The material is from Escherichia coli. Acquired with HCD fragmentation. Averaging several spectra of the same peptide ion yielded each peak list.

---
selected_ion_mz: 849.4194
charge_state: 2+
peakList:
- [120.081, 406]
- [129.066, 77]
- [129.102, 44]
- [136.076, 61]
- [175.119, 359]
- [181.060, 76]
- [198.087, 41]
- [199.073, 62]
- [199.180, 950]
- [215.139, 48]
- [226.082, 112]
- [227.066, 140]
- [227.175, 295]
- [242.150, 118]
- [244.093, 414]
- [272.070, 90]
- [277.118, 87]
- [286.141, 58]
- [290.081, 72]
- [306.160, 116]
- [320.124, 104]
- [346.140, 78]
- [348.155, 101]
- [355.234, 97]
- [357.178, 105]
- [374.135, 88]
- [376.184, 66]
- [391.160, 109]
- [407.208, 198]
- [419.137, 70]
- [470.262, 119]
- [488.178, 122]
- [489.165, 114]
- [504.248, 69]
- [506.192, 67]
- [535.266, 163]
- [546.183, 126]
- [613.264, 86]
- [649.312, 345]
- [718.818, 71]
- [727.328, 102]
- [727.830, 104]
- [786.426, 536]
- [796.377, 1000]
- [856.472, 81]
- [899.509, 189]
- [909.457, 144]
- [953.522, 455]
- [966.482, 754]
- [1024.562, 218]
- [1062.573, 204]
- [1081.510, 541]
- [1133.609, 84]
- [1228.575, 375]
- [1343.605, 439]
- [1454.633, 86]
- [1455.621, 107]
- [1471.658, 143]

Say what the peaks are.
imm F 120.081
y1 175.119
a2 199.180
b2 227.175
int(IQ) 242.150
int(QD) 244.093
int(DGI) 286.141
y2 306.160
int(FDG) 320.124
b3 355.234
int(IQD) 357.178
int(QDF) 391.160
y3 407.208
b4 470.262
int(IQDF) 504.248
int(QDFD) 506.192
y4 535.266
y5 649.312
y12-H2O++ 727.328
y12-H2O++ M+1 727.830
y6 796.377
y7 909.457
y8 966.482
y9 1081.510
y10 1228.575
y11 1343.605
y12-NH3 1454.633
y12-NH3 M+1 1455.621
y12 1471.658

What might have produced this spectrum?
1. LIQDFDGIFNQTMR, 99%

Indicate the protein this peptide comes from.
Diguanylate cyclase DosC (dosC, P0AA89), residues 241 to 254.